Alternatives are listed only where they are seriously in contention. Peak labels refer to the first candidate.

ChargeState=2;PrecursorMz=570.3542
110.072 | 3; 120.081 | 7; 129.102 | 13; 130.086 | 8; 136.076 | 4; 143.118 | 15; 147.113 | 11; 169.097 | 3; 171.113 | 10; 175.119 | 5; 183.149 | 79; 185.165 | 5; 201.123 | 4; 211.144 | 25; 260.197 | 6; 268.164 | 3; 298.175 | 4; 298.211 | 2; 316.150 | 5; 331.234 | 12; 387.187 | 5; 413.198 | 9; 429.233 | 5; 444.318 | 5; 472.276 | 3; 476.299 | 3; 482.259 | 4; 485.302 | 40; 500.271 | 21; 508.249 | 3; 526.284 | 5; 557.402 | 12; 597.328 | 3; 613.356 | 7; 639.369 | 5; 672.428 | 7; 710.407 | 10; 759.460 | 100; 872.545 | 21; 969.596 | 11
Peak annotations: [(147.113, "y(1)"), (260.197, "y(2)"), (331.234, "y(3)"), (444.318, "y(4)"), (557.402, "y(5)"), (672.428, "y(6)"), (759.460, "y(7)"), (872.545, "y(8)"), (969.596, "y(9)"), (485.302, "y(9) 2+"), (171.113, "b(2)"), (268.164, "b(3)"), (129.102, "y(1)-H2O"), (130.086, "y(1)-NH3"), (476.299, "y(9)-H2O 2+"), (143.118, "a(2)"), (169.097, "internal AP"), (183.149, "internal PI-CO"), (201.123, "internal IS"), (211.144, "internal PI"), (298.175, "internal PIS"), (298.211, "internal IIA"), (316.150, "internal ISD"), (429.233, "internal ISDI"), (526.284, "internal PISDI"), (639.369, "internal PISDII")]
Interpretation: VAPISDIIAIK
Confidence: 0.99
Elemental formula: C53H94N12O15
Theoretical neutral mass: 1138.6962 Da
Precursor error: -2.0 ppm
Matched intensity: 82%
Cleavages seen: 9 of 10
Organism: Homo sapiens
Neutral mass: 1138.694 Da

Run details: The origin of the sample is Homo sapiens. Fragmentation: HCD.